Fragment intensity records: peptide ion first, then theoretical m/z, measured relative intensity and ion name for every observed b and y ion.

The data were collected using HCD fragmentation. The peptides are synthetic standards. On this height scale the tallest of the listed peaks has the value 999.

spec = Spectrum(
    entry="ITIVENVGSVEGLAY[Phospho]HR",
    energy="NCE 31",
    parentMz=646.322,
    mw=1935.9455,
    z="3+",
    peakList=[(175.1190, 270, "y1"), (215.1390, 679, "b2"), (312.1779, 100, "y2"), (555.2075, 150, "y3"), (584.7610, 340, "y10²⁺"), (626.2446, 529, "y4"), (634.2952, 549, "y11²⁺"), (691.3167, 330, "y12²⁺"), (739.3287, 120, "y5"), (755.8380, 799, "y13²⁺"), (796.3502, 679, "y6"), (805.3721, 709, "y14²⁺"), (861.9142, 380, "y15²⁺"), (925.3928, 420, "y7"), (1024.4612, 230, "y8"), (1111.4932, 150, "y9"), (1168.5146, 999, "y10"), (1267.5831, 120, "y11")]
)

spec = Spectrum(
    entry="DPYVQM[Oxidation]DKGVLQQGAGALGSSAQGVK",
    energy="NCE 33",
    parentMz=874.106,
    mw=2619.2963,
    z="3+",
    peakList=[(147.1128, 250, "y1"), (213.0870, 310, "b2"), (303.2027, 190, "y3"), (376.1503, 969, "b3"), (431.2613, 200, "y4"), (475.2187, 290, "b4"), (589.3304, 190, "y6"), (603.2773, 160, "b5"), (676.3624, 170, "y7"), (733.3839, 999, "y8"), (846.4680, 420, "y9"), (917.5051, 340, "y10"), (974.5266, 709, "y11"), (1045.5636, 220, "y12"), (1102.5851, 579, "y13"), (1149.5245, 150, "b10"), (1230.6437, 140, "y14"), (1262.6085, 120, "b11"), (1390.6671, 120, "b12")]
)

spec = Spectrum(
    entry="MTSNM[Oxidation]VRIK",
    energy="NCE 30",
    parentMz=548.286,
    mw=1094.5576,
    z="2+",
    peakList=[(147.1128, 180, "y1"), (233.0954, 450, "b2"), (260.1969, 90, "y2"), (388.7260, 80, "y6²⁺"), (416.2980, 240, "y3"), (418.6913, 60, "b7²⁺"), (432.2420, 589, "y7²⁺"), (434.1704, 20, "b4"), (475.2333, 20, "b8²⁺"), (482.7658, 709, "y8²⁺"), (515.3664, 230, "y4"), (581.2058, 30, "b5"), (662.4018, 110, "y5"), (776.4447, 270, "y6"), (836.3753, 110, "b7"), (863.4767, 999, "y7"), (949.4594, 70, "b8"), (964.5244, 390, "y8")]
)

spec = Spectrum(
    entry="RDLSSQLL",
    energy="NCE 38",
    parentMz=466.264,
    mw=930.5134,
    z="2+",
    peakList=[(132.1019, 340, "y1"), (245.1860, 130, "y2"), (272.1353, 120, "b2"), (385.2194, 130, "b3"), (472.2514, 240, "b4"), (559.2834, 370, "b5"), (687.3420, 999, "b6"), (800.4261, 90, "b7")]
)

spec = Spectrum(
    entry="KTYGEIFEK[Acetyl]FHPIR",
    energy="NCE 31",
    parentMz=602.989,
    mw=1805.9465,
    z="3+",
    peakList=[(175.1190, 220, "y1"), (230.1499, 110, "b2"), (261.6610, 40, "y4²⁺"), (288.2030, 30, "y2"), (385.2558, 999, "y3"), (420.2480, 90, "y6²⁺"), (484.7693, 50, "y7²⁺"), (522.3147, 470, "y4"), (558.3035, 270, "y8²⁺"), (579.2773, 40, "b5"), (614.8455, 200, "y9²⁺"), (669.3831, 370, "y5"), (679.3668, 50, "y10²⁺"), (692.3614, 60, "b6"), (707.8775, 340, "y11²⁺"), (789.4092, 430, "y12²⁺"), (839.4886, 250, "y6"), (839.9330, 390, "y13²⁺"), (968.5312, 320, "y7"), (1115.5996, 470, "y8"), (1138.5779, 40, "b9"), (1228.6837, 120, "y9"), (1414.7478, 140, "y11")]
)

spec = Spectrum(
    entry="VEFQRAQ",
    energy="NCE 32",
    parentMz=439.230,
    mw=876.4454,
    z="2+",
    peakList=[(147.0764, 40, "y1"), (218.1135, 20, "y2"), (229.1183, 200, "b2"), (325.1745, 20, "y5²⁺"), (374.2146, 120, "y3"), (502.2732, 230, "y4"), (649.3416, 999, "y5"), (660.3464, 20, "b5"), (778.3842, 430, "y6")]
)

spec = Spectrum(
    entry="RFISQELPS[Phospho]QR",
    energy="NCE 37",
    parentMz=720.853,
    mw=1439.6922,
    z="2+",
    peakList=[(175.1190, 450, "y1"), (303.1775, 220, "y2"), (304.1768, 60, "b2"), (417.2609, 60, "b3"), (632.3515, 120, "b5"), (761.3940, 999, "b6"), (874.4781, 739, "b7"), (971.5309, 50, "b8")]
)

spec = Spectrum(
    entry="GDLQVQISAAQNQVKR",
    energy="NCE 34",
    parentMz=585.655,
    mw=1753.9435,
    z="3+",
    peakList=[(173.0557, 80, "b2"), (175.1190, 240, "y1"), (286.1397, 270, "b3"), (303.2139, 130, "y2"), (322.6956, 10, "y5²⁺"), (386.7249, 40, "y6²⁺"), (402.2823, 100, "y3"), (414.1983, 120, "b4"), (422.2434, 160, "y7²⁺"), (457.7620, 170, "y8²⁺"), (501.2780, 589, "y9²⁺"), (513.2667, 70, "b5"), (530.3409, 90, "y4"), (557.8200, 420, "y10²⁺"), (621.8493, 280, "y11²⁺"), (644.3839, 320, "y5"), (671.3835, 440, "y12²⁺"), (735.4128, 90, "y13²⁺"), (772.4424, 320, "y6"), (791.9548, 20, "y14²⁺"), (843.4796, 430, "y7"), (914.5167, 340, "y8"), (1001.5486, 999, "y9"), (1114.6327, 400, "y10"), (1242.6913, 100, "y11")]
)